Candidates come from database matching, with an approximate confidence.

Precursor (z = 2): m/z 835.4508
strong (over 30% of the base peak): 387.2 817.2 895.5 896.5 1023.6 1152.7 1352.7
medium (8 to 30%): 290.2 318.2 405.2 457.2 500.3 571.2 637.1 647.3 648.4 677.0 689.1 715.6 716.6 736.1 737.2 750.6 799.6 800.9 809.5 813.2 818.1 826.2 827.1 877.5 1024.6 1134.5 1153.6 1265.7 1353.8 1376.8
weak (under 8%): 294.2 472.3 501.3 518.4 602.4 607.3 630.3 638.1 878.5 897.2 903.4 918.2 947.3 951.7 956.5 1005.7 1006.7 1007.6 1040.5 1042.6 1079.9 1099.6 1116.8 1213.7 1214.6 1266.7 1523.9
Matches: {"[Carbamidomethyl]-LFSLEKPNLNYFK": 0.85}
Theoretical neutral mass: 1668.8875 Da; Intensity explained: 66%; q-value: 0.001; Protein match: SWI/SNF chromatin-remodeling complex subunit SWI1 (SWI1, P09547); Protein's organism: Saccharomyces cerevisiae; Measured neutral mass: 1668.887 Da
Annotated peaks:
  294.2 y2
  457.2 y3
  571.2 y4
  895.5 y7
  1023.6 y8
  1152.7 y9
  1265.7 y10
  1352.7 y11
  677.0 y11++
  750.6 y12++
  318.2 b2
  405.2 b3
  518.4 b4
  647.3 b5
  1099.6 b9
  1213.7 b10
  1376.8 b11
  689.1 b11++
  1523.9 b12
  877.5 y7-H2O
  1006.7 y8-NH3
  1134.5 y9-H2O
  387.2 b3-H2O
  500.3 b4-H2O
  290.2 a2
  826.2 parent-H2O++
  648.4 b5 iso1
  896.5 y7 iso1
  1024.6 y8 iso1
  1153.6 y9 iso1
  1214.6 b10 iso1
  1266.7 y10 iso1
  1353.8 y11 iso1

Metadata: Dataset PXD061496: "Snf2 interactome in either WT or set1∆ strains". Taxon: Saccharomyces cerevisiae. Proteins were proteolysed with trypsin. For these measurements the instrument was Orbitrap Fusion. Expect fragment mass errors of up to 0.5 m/z.